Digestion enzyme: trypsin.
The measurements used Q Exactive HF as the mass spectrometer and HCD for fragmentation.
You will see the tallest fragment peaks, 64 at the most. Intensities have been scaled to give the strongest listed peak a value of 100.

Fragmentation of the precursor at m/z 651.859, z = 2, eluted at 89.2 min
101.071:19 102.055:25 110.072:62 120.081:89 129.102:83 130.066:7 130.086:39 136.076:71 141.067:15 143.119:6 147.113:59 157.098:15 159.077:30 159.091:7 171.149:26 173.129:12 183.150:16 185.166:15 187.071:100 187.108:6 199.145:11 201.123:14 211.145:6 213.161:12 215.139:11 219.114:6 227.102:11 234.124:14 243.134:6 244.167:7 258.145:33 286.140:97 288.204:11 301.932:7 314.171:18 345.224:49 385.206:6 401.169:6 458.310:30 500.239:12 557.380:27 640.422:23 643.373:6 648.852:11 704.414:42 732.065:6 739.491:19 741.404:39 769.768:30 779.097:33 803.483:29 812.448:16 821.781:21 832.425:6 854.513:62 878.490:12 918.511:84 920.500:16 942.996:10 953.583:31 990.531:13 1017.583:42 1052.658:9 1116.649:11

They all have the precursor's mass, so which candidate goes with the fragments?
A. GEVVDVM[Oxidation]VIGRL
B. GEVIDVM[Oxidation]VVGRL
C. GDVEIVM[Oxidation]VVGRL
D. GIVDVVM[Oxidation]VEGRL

GEVVDVM[Oxidation]VIGRL, listed as A.

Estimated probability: 99%
Peak assignments: immonium E 102.06, a2 159.08, b2 187.07, a3 258.15, b3 286.14, y2 288.20, int(VVD) 314.17, y3 345.22, b4 385.21, y4 458.31, b5 500.24, y5 557.38, y6 704.41, y7 803.48, y8-CH4SO 854.51, y8 918.51, y9-CH4SO 953.58, y9 1017.58, y10 1116.65